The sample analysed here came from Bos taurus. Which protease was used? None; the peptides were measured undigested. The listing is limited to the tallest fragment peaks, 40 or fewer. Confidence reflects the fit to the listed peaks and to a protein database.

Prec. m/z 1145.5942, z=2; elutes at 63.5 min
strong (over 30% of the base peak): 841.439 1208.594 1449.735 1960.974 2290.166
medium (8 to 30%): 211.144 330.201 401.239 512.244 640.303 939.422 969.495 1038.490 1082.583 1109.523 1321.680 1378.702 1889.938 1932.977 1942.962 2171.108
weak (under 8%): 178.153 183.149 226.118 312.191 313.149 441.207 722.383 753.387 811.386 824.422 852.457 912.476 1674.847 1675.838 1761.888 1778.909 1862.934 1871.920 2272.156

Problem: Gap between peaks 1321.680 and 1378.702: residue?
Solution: Gap: 57.022 | Match: glycine (G) | Residue mass: 57.021

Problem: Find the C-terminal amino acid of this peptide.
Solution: The residue is threonine (T).

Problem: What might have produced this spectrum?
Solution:
1. (ac)-MIKEEHEVAVLGAPQSQAPLT | 0.98

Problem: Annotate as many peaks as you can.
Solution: 2290.166 (parent) | 1960.974 (b18) | 1449.735 (b13) | 1208.594 (b10) | 841.439 (y8) | 1321.680 (b11) | 330.201 (y3) | 1889.938 (b17) | 1109.523 (b9) | 2171.108 (b20) | 1038.490 (b8) | 512.244 (int PQSQA) | 1082.583 (y11) | 1378.702 (b12) | 1942.962 (b18-H2O) | 969.495 (y10) | 1932.977 (a18) | 401.239 (y4) | 939.422 (b7) | 211.144 (int PL) | 183.149 (int PL-CO) | 441.207 (int PQSQ) | 912.476 (y9) | 1761.888 (b16) | 1871.920 (b17-H2O) | 312.191 (y3-H2O) | 226.118 (int PQ) | 313.149 (int PQS) | 1674.847 (b15)

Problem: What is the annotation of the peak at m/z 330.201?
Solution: m/z 330.201: y3, the last 3 residues (PLT), charge 1+.

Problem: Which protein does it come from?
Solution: Interferon-induced transmembrane protein 1 (A0A3Q1MA43), residues 83 to 103 (not unique: other genes encoding it, 2).

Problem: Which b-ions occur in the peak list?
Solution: b7, b8, b9, b10, b11, b12, b13, b15, b16, b17, b18 and b20.